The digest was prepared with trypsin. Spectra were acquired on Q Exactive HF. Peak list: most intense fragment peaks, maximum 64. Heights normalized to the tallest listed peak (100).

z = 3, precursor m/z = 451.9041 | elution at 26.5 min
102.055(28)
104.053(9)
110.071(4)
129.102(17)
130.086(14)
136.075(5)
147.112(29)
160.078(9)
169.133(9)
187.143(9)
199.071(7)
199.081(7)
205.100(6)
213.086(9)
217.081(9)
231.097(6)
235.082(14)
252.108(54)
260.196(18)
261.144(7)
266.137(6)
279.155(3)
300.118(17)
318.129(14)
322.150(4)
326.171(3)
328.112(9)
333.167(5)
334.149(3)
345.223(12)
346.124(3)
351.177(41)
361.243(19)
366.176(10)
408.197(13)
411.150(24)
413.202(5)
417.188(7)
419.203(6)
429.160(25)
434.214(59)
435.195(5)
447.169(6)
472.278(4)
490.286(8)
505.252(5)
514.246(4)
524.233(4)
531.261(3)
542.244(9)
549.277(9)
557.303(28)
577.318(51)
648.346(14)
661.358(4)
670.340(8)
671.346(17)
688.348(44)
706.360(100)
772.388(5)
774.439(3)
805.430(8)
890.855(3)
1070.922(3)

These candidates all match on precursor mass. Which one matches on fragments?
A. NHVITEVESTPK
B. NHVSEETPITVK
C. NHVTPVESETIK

Pick C, NHVTPVESETIK. b and y ions matched: 4 for A, 3 for B and 11 for C.

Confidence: almost certain, 99%
Fragment ions: {"706.360": "y6+", "434.214": "b4-H2O+", "252.108": "b2+", "577.318": "y5+", "688.348": "y6-H2O+", "351.177": "b3+", "147.112": "y1+", "102.055": "imm(E)", "361.243": "y3+", "260.196": "y2+", "129.102": "y1-H2O+", "300.118": "internal SET-H2O", "318.129": "internal SET", "235.082": "b2-NH3+", "648.346": "b6+", "130.086": "y1-NH3+", "328.112": "internal ESE-H2O", "542.244": "internal PVESE", "217.081": "internal ES", "549.277": "b5+", "213.086": "internal ET-H2O", "805.430": "y7+", "490.286": "y4+", "199.071": "internal ES-H2O", "231.097": "internal ET", "266.137": "b5-H2O++", "447.169": "internal ESET", "435.195": "b4-NH3+", "333.167": "b3-H2O+", "413.202": "internal PVES", "472.278": "y4-H2O+", "110.071": "imm(H)", "531.261": "b5-H2O+", "334.149": "b3-NH3+", "326.171": "internal PVE", "346.124": "internal ESE"}
Probable co-eluting peptide: MTNPDLGR, 2+, precursor 452.22. Ions: y3+ 345.223, y5+ 557.303, y6+ 671.346, y7+ 772.388